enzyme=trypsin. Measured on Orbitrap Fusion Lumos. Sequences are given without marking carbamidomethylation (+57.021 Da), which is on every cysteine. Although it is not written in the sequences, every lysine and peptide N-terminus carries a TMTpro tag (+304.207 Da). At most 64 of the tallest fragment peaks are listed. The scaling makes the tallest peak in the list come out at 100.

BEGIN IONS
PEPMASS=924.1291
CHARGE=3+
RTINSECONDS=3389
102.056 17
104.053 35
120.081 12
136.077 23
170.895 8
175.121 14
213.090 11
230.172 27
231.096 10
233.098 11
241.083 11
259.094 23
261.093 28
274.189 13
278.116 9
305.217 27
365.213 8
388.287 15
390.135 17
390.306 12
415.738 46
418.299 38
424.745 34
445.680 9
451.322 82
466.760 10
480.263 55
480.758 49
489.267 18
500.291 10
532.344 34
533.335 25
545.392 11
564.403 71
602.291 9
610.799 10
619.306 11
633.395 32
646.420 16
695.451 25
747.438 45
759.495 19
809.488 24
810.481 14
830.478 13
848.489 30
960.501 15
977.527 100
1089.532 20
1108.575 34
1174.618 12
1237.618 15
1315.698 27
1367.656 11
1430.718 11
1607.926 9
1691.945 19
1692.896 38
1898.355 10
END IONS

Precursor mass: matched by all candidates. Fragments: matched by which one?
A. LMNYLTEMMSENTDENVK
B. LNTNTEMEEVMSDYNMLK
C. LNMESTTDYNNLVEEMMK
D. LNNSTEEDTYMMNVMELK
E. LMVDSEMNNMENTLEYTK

Choice B, LNTNTEMEEVMSDYNMLK. b and y ions with a match: 2 for A, 13 for B, 3 for C, 4 for D and 2 for E.

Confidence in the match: near certain, 99%
Ions assigned: 102.056 [imm. E]; 104.053 [imm. M]; 136.077 [imm. Y]; 233.098 [EM-CO internal]; 241.083 [EE-H2O internal]; 259.094 [EE internal]; 261.093 [EM internal]; 274.189 [y(2)-NH3++]; 278.116 [YN internal]; 305.217 [tag ion]; 390.135 [EME internal]; 390.306 [a(1)]; 418.299 [b(1)]; 451.322 [y(1)]; 532.344 [b(2)]; 564.403 [y(2)]; 633.395 [b(3)]; 695.451 [y(3)]; 747.438 [b(4)]; 809.488 [y(4)]; 830.478 [b(5)-H2O]; 848.489 [b(5)]; 960.501 [b(6)-NH3]; 977.527 [b(6)]; 1108.575 [b(7)]; 1174.618 [y(7)]; 1237.618 [b(8)]
Probably co-isolated: LDLIAQQMMPEVR (2+, m/z 924.51): 175.121 [y(1)]; 759.495 [b(4)]; 1089.532 [y(9)]; 1315.698 [y(11)]; 1430.718 [y(12)]